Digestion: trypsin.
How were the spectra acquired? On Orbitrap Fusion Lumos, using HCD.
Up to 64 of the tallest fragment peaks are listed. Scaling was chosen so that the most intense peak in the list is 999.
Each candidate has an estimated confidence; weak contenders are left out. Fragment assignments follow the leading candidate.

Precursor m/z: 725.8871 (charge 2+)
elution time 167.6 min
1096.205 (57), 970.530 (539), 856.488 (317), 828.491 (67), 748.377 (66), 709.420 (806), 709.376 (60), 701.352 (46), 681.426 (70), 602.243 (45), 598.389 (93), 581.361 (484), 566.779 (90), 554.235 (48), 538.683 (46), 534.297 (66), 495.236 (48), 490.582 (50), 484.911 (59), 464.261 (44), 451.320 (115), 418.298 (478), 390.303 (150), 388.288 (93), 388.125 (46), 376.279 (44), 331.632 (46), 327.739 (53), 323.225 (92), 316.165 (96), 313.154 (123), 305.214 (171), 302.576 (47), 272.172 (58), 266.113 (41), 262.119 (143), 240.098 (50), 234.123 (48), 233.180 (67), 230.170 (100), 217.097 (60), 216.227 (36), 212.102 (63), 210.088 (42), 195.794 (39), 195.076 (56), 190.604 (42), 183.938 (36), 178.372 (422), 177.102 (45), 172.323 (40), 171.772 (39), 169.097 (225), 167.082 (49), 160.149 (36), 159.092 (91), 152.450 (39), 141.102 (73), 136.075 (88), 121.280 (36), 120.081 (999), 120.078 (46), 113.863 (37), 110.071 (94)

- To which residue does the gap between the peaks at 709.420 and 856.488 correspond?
  The two peaks differ by 147.068; this matches phenylalanine (F), residue mass 147.068.

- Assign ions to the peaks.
  120.081: imm(F) | 136.075: imm(Y) | 141.102: int(PA-CO) | 169.097: int(PA) | 212.102: int(NP) | 234.123: int(FN-CO) | 262.119: int(FN) | 305.214: tag ion | 313.154: y2 | 316.165: int(PAF) | 390.303: a1 | 418.298: b1 | 581.361: b2 | 681.426: a3 | 709.420: b3 | 828.491: a4 | 856.488: b4 | 970.530: b5

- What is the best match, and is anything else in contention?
  [TMTpro]-LYQFNPAFF
Confidence in the match: confident